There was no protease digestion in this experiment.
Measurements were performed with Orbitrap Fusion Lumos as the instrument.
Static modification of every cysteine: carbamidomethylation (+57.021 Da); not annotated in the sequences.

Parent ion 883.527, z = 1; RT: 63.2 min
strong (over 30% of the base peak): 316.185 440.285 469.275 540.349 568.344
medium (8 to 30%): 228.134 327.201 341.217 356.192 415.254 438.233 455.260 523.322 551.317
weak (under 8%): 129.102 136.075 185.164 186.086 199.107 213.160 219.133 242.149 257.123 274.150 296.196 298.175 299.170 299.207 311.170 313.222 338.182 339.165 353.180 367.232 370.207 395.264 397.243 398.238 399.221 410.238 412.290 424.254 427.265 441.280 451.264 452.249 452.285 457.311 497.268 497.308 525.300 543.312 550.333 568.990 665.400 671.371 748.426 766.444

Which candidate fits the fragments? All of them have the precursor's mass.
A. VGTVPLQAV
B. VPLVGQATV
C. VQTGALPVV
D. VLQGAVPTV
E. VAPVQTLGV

Choice D (VLQGAVPTV).

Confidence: very high
Interpreted peaks: y2 219.133 | y3 316.185 | y4 415.254 | y6 543.312 | y7 671.371 | b2 213.160 | b3 341.217 | b4 398.238 | b5 469.275 | b6 568.344 | b7 665.400 | b8 766.444 | y3-H2O 298.175 | y4-H2O 397.243 | y6-H2O 525.300 | b5-H2O 451.264 | b5-NH3 452.249 | b6-H2O 550.333 | b6-NH3 551.317 | b8-H2O 748.426 | a2 185.164 | a3 313.222 | a5 441.280 | a6 540.349 | internal QG 186.086 | internal PT 199.107 | internal GAV 228.134 | internal LQ 242.149 | internal QGA 257.123 | internal LQG 299.170 | internal QGAV 356.192 | internal LQGA 370.207